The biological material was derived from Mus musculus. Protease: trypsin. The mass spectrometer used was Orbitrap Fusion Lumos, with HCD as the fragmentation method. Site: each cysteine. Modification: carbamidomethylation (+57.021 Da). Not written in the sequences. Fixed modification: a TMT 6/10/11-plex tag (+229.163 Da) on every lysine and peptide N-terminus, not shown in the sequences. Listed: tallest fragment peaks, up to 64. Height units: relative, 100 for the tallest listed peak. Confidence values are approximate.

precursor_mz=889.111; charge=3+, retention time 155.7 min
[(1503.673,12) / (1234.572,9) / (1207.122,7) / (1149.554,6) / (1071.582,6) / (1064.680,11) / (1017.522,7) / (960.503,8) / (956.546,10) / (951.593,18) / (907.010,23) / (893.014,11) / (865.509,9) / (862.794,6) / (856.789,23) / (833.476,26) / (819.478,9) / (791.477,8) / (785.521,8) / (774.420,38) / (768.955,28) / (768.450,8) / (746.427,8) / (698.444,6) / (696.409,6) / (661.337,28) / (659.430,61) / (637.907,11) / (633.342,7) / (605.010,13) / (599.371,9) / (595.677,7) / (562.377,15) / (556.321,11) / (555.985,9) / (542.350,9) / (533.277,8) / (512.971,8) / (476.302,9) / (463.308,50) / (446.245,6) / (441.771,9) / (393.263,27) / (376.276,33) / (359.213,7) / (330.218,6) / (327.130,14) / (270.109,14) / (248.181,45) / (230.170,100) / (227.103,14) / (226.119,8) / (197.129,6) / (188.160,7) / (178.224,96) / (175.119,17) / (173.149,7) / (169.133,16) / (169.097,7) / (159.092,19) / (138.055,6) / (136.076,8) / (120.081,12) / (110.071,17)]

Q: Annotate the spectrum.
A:
mz,ion
159.092,imm(W)
175.119,y1
230.170,tag ion
270.109,int(PGD)
327.130,int(GPGD)
359.213,b1
393.263,y5^2
446.245,b2
476.302,y7-H3PO4^2
533.277,b3
633.342,a4
661.337,b4
746.427,a5
774.420,b5
785.521,y5
951.593,y7-H3PO4
960.503,b6
1017.522,b7
1064.680,y8-H3PO4
1234.572,b9
1503.673,b12

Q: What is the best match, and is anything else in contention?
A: ESSQLWGCGPGDLPS[Phospho]PGKVR (99%)

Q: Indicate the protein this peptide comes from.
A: Krueppel-like factor 6 (Klf6, O08584), residues 157 to 176.

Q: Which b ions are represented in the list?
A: b1, b2, b3, b4, b5, b6, b7, b9 and b12.

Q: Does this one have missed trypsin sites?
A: 1 (after K18).